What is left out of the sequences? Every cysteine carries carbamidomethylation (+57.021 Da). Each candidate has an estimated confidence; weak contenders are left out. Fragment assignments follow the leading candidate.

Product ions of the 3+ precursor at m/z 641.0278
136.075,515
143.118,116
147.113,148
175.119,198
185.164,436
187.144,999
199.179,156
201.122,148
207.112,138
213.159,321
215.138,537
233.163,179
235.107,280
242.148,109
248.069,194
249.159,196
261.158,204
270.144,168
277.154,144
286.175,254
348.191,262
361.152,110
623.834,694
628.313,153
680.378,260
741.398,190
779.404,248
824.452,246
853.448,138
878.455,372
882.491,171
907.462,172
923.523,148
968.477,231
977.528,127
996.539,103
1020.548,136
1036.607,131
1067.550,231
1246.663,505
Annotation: 175.119 is y(1), 628.313 is y(5), 741.398 is y(6), 878.455 is y(7), 977.528 is y(8), 1246.663 is y(11), 623.834 is y(11)²⁺, 680.378 is y(12)²⁺, 215.138 is b(2), 286.175 is b(3), 187.144 is a(2), 201.122 is int(TV), 207.112 is int(AY-CO), 235.107 is int(AY), 249.159 is int(YI-CO), 270.144 is int(PAT), 277.154 is int(YI), 348.191 is int(LAY), 136.075 is imm. Y
Likeliest peptide: TLAYILPATVHINNQPR (secure)
Molecular formula: C87H141N25O24
Precursor error: +1.8 ppm
Backbone bonds with an ion: 9 of 16
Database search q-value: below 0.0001
Observed mass: 1920.062 Da
Stretches of unproven order: T1-L2, Y4-I5, P7-T9, N13-P16

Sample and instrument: The sample under study is from Nasonia vitripennis. The protease used was trypsin. MS/MS acquired on Q Exactive HF.